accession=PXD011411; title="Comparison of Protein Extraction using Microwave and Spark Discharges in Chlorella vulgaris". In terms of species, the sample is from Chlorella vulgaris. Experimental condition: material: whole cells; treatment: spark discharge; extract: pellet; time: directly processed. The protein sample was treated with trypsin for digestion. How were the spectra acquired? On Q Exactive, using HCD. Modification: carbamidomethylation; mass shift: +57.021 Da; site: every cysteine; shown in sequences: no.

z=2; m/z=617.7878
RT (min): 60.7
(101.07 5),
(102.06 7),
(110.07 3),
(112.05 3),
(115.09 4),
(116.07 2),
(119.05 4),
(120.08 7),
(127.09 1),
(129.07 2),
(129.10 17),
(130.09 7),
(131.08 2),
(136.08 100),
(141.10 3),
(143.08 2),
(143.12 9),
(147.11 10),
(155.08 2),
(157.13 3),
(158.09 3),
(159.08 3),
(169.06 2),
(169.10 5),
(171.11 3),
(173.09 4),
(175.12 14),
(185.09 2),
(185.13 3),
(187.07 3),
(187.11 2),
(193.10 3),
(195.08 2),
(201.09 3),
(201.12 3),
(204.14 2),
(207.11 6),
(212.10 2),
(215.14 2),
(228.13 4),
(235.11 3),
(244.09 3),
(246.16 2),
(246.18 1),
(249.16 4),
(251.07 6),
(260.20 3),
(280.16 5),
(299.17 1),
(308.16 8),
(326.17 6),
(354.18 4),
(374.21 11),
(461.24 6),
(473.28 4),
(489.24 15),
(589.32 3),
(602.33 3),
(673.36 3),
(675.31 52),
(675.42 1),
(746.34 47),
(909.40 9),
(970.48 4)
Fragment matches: {"y1": 175.12, "y2": 246.16, "y3": 374.21, "y6": 675.31, "y8": 909.40, "b3": 326.17, "b4": 489.24, "b7": 746.34, "y1-NH3": 158.09, "b2-H2O": 195.08, "b3-H2O": 308.16, "a2": 185.09, "a4": 461.24, "int AG": 129.07, "int GE-CO": 159.08, "int GE-H2O": 169.06, "int GE": 187.07, "int YA-CO": 207.11, "int TL": 215.14, "int YA": 235.11, "int DQ": 244.09, "Q immonium": 101.07, "E immonium": 102.06, "Y immonium": 136.08}
Putative peptide: [-17.0265]-QTLYAGEDQAR, secure, 99%
PTMs: cyclisation to pyroglutamate on the N-terminus
Calculated mass: 1233.5626 Da
Mass error: -1.2 ppm
Share of listed intensity explained: 67%
Bond coverage: 7 of 10
Protein match: Uncharacterized protein (D9Q98_008985, A0A9D4TGZ0)
Measured neutral mass: 1233.561 Da